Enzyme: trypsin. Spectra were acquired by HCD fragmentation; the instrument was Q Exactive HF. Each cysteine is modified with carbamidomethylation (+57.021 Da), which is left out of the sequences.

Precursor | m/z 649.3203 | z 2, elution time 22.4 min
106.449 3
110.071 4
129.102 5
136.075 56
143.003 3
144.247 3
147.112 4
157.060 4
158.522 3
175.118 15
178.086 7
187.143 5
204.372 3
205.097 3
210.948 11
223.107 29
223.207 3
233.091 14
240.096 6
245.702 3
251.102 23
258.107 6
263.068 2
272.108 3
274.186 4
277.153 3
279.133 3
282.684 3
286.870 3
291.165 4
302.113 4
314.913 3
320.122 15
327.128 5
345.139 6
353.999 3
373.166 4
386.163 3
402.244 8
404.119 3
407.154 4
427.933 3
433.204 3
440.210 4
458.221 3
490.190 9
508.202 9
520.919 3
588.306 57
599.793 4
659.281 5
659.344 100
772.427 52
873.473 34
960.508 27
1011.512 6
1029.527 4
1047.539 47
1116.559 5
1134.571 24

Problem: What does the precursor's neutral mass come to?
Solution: The m/z less the proton mass (1.00728), all multiplied by 2, is 1296.626 Da.

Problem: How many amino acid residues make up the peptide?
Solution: It has 12 residues.

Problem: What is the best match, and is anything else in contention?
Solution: YSSSTIAGEQVR [99%]

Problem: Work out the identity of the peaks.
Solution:
* 659.344 = y(6)
* 588.306 = y(5)
* 136.075 = imm Y
* 772.427 = y(7)
* 1047.539 = y(10)
* 873.473 = y(8)
* 223.107 = a(2)
* 960.508 = y(9)
* 1134.571 = y(11)
* 251.102 = b(2)
* 320.122 = b(3)-18
* 175.118 = y(1)
* 233.091 = b(2)-18
* 508.202 = b(5)-18
* 402.244 = y(3)
* 258.107 = EQ internal
* 240.096 = EQ-18 internal
* 1116.559 = y(11)-18
* 407.154 = b(4)-18
* 1029.527 = y(10)-18
* 274.186 = y(2)
* 386.163 = AGEQ internal

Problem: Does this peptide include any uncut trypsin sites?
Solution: None were missed.